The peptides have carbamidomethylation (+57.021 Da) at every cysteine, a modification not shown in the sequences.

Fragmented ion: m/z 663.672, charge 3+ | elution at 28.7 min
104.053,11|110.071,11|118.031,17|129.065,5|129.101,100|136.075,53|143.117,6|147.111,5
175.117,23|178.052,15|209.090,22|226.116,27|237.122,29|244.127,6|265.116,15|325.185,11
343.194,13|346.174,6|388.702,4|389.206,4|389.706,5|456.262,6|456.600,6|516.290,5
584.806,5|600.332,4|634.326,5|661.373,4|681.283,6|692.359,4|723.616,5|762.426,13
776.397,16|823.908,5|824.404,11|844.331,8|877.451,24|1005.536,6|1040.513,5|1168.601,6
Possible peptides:
* DKVTYVDYKDTNMLRK, probability 0.99
Calculated monoisotopic mass: 1988.0037 Da
Share of listed intensity explained: 56%
Backbone bonds with an ion: 8 of 15
Taxon: Streptomyces coelicolor
Peak identities: y1 147.111 | y5 661.373 | y6 762.426 | y7 877.451 | y8 1005.536 | y9 1168.601 | y9++ 584.806 | y13++ 823.908 | b2 244.127 | b3 343.194 | y1-H2O 129.101 | b2-H2O 226.116 | b3-H2O 325.185 | immonium M 104.053 | immonium Y 136.075 | y13++ isotope 824.404

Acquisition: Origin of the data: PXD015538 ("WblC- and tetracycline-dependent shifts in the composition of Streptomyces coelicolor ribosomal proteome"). The sample comes from Streptomyces coelicolor A3(2). Sample details: strain: A3(2); material: 70S ribosome fraction; genotype: wild type; treatment: untreated. Digestion of the proteins employed trypsin. MS2 spectra: HCD, acquired on Q Exactive.